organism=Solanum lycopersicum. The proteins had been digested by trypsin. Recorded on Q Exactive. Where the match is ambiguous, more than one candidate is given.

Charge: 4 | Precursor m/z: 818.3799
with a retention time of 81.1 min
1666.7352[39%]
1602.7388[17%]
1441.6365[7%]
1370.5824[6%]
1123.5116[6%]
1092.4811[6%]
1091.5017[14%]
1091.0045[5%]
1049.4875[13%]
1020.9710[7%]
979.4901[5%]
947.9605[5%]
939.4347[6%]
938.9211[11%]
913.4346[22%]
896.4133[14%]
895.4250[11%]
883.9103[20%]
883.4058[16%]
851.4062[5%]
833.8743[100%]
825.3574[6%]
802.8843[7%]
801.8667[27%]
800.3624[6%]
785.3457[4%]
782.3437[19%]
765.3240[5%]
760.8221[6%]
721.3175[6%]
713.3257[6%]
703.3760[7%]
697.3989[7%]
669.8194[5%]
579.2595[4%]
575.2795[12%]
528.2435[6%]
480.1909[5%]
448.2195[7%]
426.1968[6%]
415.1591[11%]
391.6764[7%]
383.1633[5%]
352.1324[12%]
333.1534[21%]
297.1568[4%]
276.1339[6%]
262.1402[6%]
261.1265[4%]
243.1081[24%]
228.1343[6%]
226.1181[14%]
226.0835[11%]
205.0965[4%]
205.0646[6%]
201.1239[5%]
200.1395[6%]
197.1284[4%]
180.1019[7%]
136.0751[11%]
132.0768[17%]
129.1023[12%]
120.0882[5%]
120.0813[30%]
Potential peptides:
1) NQGDINASLLM(+15.99)GFQVPQAEM(+15.99)DEFKNQADK	99%
Molecular formula: C138H216N38O50S2
Calculated monoisotopic mass: 3269.4969 Da
Error: -2.0 ppm
Explained intensity: 78%
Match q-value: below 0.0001
Order not fixed by the main ion series: N1-Q2, G3-D4, N6-A7, L10-M11, F13-Q14, E19-D21, E22-F23, N25-A27, D28-K29
Interpreted peaks:
1666.7352[39%] <y14>
1602.7388[17%] <y14-64>
1441.6365[7%] <y12>
1370.5824[6%] <y11>
1123.5116[6%] <?>
1092.4811[6%] <?>
1091.5017[14%] <?>
1091.0045[5%] <?>
1049.4875[13%] <y18^2>
1020.9710[7%] <y17^2>
979.4901[5%] <y8>
947.9605[5%] <?>
939.4347[6%] <?>
938.9211[11%] <y16-17^2>
913.4346[22%] <b9>
896.4133[14%] <b9-17>
895.4250[11%] <b9-18>
883.9103[20%] <y15^2 13C>
883.4058[16%] <y15^2>
851.4062[5%] <y15-64^2>
833.8743[100%] <y14^2>
825.3574[6%] <y14-17^2>
802.8843[7%] <?>
801.8667[27%] <?>
800.3624[6%] <b8>
785.3457[4%] <y13^2>
782.3437[19%] <b8-18>
765.3240[5%] <?>
760.8221[6%] <?>
721.3175[6%] <y12^2>
713.3257[6%] <b7>
703.3760[7%] <y6>
697.3989[7%] <?>
669.8194[5%] <?>
579.2595[4%] <?>
575.2795[12%] <y5>
528.2435[6%] <b5>
480.1909[5%] <M(+15.99)GFQ internal>
448.2195[7%] <?>
426.1968[6%] <PQAE internal>
415.1591[11%] <b4>
391.6764[7%] <?>
383.1633[5%] <?>
352.1324[12%] <M(+15.99)GF internal>
333.1534[21%] <GFQ internal>
297.1568[4%] <PQA internal>
276.1339[6%] <FQ internal>
262.1402[6%] <y2>
261.1265[4%] <LM(+15.99) internal>
243.1081[24%] <b2>
228.1343[6%] <IN internal>
226.1181[14%] <PQ internal>
226.0835[11%] <b2-17>
205.0965[4%] <GF internal>
205.0646[6%] <M(+15.99)G internal>
201.1239[5%] <SL internal>
200.1395[6%] <IN-28 internal>
197.1284[4%] <VP internal>
180.1019[7%] <?>
136.0751[11%] <?>
132.0768[17%] <?>
129.1023[12%] <y1-18>
120.0882[5%] <?>
120.0813[30%] <immonium F>